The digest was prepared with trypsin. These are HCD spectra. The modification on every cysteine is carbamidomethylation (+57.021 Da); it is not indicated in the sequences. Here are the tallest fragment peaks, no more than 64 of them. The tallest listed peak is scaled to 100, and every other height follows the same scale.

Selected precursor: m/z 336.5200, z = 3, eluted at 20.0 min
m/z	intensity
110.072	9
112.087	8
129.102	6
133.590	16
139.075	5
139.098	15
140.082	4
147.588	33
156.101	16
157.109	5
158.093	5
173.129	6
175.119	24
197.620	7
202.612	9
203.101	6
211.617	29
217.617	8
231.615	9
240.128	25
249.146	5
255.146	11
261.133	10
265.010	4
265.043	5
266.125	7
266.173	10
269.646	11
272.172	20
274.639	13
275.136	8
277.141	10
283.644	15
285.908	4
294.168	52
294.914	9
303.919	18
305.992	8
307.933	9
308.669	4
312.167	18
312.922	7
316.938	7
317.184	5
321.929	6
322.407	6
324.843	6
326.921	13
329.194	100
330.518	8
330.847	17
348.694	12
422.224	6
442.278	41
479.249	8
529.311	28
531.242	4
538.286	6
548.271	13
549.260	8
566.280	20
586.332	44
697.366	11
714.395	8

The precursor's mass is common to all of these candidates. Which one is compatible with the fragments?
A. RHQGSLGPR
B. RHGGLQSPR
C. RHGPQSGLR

Option A, RHQGSLGPR.

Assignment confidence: 0.90
Peak annotations: 175.119 y1+, 272.172 y2+, 329.194 y3+, 442.278 y4+, 529.311 y5+, 586.332 y6+, 714.395 y7+, 294.168 b2+, 147.588 b2++, 422.224 b3+, 211.617 b3++, 479.249 b4+, 240.128 b4++, 566.280 b5+, 283.644 b5++, 157.109 y1-H2O+, 158.093 y1-NH3+, 255.146 y2-NH3+, 312.167 y3-NH3+, 697.366 y7-NH3+, 348.694 y7-H2O++, 277.141 b2-NH3+, 139.075 b2-NH3++, 202.612 b3-H2O++, 203.101 b3-NH3++, 231.615 b4-NH3++, 548.271 b5-H2O+, 274.639 b5-H2O++, 266.173 a2+, 538.286 a5+, 330.518 precursor-H2O+++, 330.847 precursor-NH3+++, 266.125 HQ internal, 110.072 immonium H, 112.087 immonium R-NH3